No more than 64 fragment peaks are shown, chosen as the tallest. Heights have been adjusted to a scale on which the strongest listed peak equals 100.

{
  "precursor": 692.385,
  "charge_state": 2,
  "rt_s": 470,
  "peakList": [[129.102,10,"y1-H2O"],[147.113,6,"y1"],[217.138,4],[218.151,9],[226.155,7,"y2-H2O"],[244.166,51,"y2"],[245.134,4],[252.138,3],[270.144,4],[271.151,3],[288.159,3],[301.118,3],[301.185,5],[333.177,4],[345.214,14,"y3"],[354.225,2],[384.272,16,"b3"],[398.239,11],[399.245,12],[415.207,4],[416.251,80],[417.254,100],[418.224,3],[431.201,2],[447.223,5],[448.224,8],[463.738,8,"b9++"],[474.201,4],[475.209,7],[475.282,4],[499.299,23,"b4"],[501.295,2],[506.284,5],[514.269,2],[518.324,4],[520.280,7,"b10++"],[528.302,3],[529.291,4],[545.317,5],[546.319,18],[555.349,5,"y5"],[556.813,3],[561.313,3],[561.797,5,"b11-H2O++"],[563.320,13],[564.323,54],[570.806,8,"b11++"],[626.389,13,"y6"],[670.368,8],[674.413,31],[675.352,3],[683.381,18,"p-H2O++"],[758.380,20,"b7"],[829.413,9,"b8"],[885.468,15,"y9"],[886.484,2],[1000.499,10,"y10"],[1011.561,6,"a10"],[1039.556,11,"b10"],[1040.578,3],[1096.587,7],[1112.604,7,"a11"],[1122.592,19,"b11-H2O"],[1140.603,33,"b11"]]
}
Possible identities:
- RVKN(deam)GSDAPITPK (prob. 0.99)
Mods: deamidation on N4; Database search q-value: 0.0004; Source protein: DUF2193 domain-containing protein (MMP0961, Q6LYM9); Location: 390-402; Organism: Methanococcus maripaludis

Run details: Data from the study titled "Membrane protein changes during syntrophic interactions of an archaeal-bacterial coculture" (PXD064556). The study's record names Nitratidesulfovibrio vulgaris str. Hildenborough and Methanococcus maripaludis S2. Sample details: treatment: monoculture; material: whole cells; medium: CCMA medium, anaerobic, 37 °C; time: stationary phase. Enzymatic digestion was performed using trypsin. Mass spectrometer: Orbitrap Exploris 480. Fragmentation method: HCD.